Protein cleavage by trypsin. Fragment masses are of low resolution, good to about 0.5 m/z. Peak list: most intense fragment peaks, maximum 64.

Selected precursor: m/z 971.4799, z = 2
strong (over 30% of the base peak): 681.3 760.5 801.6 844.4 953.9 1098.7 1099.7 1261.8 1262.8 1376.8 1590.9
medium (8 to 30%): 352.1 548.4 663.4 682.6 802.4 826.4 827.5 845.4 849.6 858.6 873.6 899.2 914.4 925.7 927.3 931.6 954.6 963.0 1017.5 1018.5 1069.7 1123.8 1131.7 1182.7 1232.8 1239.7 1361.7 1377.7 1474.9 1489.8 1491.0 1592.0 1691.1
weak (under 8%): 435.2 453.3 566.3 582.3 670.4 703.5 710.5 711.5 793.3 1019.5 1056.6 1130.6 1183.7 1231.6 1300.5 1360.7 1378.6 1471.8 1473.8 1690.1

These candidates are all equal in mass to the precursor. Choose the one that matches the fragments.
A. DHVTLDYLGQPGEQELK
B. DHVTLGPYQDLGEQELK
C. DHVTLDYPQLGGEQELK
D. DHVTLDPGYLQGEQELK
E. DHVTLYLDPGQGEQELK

DHVTLDYPQLGGEQELK, labeled C.

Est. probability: 0.99
Annotation: 703.5 y6+, 760.5 y7+, 873.6 y8+, 1098.7 y10+, 1261.8 y11+, 1376.8 y12+, 1489.8 y13+, 1590.9 y14+, 1690.1 y15+, 914.4 y16++, 352.1 b3+, 453.3 b4+, 566.3 b5+, 681.3 b6+, 844.4 b7+, 1069.7 b9+, 1182.7 b10+, 1239.7 b11+, 1471.8 y13-H2O+, 435.2 b4-H2O+, 548.4 b5-H2O+, 663.4 b6-H2O+, 826.4 b7-H2O+, 845.4 b7+ iso1, 1099.7 y10+ iso1, 1183.7 b10+ iso1, 1262.8 y11+ iso1, 1377.7 y12+ iso1, 1592.0 y14+ iso1